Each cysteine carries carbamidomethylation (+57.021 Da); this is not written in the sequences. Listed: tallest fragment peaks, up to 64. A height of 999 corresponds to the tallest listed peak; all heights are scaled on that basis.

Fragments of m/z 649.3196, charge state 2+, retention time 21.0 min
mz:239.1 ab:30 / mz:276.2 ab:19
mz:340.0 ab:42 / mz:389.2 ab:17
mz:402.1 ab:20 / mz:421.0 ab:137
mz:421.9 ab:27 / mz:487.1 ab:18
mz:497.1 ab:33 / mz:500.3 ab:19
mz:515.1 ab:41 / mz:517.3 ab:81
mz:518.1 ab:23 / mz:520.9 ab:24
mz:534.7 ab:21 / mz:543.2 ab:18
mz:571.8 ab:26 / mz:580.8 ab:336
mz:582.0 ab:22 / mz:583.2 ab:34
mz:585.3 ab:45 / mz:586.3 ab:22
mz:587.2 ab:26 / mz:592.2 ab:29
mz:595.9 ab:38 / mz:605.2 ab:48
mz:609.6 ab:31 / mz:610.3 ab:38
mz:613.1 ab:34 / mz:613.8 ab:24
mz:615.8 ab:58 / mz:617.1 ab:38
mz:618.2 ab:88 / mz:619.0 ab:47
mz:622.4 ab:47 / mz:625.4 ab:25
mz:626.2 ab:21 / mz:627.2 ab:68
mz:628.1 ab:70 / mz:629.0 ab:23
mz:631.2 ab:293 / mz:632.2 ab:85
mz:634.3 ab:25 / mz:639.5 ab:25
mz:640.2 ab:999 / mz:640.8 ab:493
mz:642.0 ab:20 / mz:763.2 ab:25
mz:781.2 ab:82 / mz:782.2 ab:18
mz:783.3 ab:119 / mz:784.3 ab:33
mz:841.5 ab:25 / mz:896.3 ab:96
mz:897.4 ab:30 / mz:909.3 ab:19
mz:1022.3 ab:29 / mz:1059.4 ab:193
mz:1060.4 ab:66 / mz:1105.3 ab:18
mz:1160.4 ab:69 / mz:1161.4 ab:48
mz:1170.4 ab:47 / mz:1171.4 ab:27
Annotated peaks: 239.1 is b2 | 389.2 is y3 | 402.1 is b3 | 487.1 is a4 | 497.1 is b4-H2O | 515.1 is b4 | 517.3 is y4 | 518.1 is y4 M+1 | 580.8 is y9 2+ | 640.2 is parent-H2O 2+ | 763.2 is b6-H2O | 781.2 is b6 | 782.2 is b6 M+1 | 783.3 is y6 | 784.3 is y6 M+1 | 896.3 is y7 | 897.4 is y7 M+1 | 909.3 is b7 | 1022.3 is b8 | 1059.4 is y8 | 1060.4 is y8 M+1 | 1105.3 is b9-H2O | 1160.4 is y9 | 1161.4 is y9 M+1
Matches:
  HTM[+31.9898]IHEQITR (90%)
Elemental formula: C53H88N18O18S; Theoretical neutral mass: 1296.6245 Da; Mass error: +0.1 ppm; Explained intensity: 52%; Bond coverage: 7 of 9; Species: Escherichia coli; Observed mass: 1296.625 Da

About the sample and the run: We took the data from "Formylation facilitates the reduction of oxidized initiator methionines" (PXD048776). organism=Escherichia coli. Proteins were proteolysed with trypsin. Fragment ions were generated by CID. Low-resolution MS/MS; allow 0.5 m/z on fragment masses.